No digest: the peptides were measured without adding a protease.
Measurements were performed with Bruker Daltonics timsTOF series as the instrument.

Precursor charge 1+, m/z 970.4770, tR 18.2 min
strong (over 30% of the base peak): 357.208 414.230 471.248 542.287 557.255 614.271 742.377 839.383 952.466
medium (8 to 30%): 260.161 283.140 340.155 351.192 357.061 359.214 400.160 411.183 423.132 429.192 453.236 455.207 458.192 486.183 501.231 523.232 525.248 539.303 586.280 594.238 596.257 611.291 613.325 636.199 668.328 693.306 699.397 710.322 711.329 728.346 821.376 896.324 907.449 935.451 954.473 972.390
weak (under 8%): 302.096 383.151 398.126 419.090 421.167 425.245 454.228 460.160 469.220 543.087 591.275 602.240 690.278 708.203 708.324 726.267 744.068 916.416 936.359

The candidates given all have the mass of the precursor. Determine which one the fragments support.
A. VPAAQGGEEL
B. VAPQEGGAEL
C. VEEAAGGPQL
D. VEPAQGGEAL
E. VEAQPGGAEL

The answer is C, VEEAAGGPQL. b and y ions that find a matching peak: 2 for A, 3 for B, 12 for C, 3 for D and 4 for E.

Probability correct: 0.98
Labelled peaks: y2 (260.161), internal GPQ (283.140), internal GGPQ (340.155), y3 (357.208), y4 (414.230), b4 (429.192), y5-NH3 (454.228), y5 (471.248), y6-NH3 (525.248), y6 (542.287), b6 (557.255), a7 (586.280), b7-H2O (596.257), y7 (613.325), b7 (614.271), b8-H2O (693.306), b8 (711.329), y8 (742.377), b9-H2O (821.376), b9 (839.383), p-H2O (952.466)